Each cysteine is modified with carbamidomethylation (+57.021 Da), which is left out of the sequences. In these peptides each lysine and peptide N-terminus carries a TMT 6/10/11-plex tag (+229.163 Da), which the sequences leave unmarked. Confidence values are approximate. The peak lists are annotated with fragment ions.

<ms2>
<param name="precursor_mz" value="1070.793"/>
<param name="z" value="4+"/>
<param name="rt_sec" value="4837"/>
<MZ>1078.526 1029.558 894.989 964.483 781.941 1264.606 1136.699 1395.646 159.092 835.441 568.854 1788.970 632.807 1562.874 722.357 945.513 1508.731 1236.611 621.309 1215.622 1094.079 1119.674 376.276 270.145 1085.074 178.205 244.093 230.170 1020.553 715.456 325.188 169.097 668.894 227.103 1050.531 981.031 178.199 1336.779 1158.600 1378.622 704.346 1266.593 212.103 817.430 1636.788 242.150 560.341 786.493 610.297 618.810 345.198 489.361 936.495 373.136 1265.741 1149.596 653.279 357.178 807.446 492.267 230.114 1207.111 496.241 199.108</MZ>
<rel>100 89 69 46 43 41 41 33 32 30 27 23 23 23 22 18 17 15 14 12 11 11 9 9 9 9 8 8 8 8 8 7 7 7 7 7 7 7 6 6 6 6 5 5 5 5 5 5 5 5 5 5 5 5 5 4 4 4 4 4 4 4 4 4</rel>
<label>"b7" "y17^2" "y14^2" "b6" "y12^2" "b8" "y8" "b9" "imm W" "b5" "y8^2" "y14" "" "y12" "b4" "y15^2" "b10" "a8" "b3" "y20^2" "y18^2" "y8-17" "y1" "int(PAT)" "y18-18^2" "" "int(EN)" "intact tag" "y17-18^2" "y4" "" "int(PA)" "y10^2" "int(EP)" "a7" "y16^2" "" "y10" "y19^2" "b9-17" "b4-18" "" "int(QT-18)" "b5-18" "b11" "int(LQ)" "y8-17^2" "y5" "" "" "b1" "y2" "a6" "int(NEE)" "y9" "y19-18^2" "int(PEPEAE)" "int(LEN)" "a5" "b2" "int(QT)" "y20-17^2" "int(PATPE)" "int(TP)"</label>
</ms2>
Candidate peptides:
1. DFETLENWMLQTLNEEPATPEPEAEPPRAPELK	99%
PTMs: only the fixed ones
Calculated monoisotopic mass: 4279.1401 Da
Intensity explained: 94%
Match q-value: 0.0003
Protein match: Thioredoxin domain-containing protein 5 (Txndc5, Q91W90)
Location: 142-174
Neutral mass: 4279.143 Da
Residues the ladder does not order: T12-L13, P20-E21, P22-E23, P26-R28, P30-E31

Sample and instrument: Material from Mus musculus was analysed. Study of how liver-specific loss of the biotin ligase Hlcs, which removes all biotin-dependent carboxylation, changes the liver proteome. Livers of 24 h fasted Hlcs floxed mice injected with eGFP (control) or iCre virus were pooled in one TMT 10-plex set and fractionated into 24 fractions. Sample conditions: run type: fraction series; material: liver; genotype: Hlcs floxed; time: 24 h fasted; tmt mix: eGFP-injected control and iCre-injected Hlcs liver knockout; fraction: 3. Digestion enzyme: trypsin. Spectra were recorded on Orbitrap Fusion Lumos using HCD fragmentation.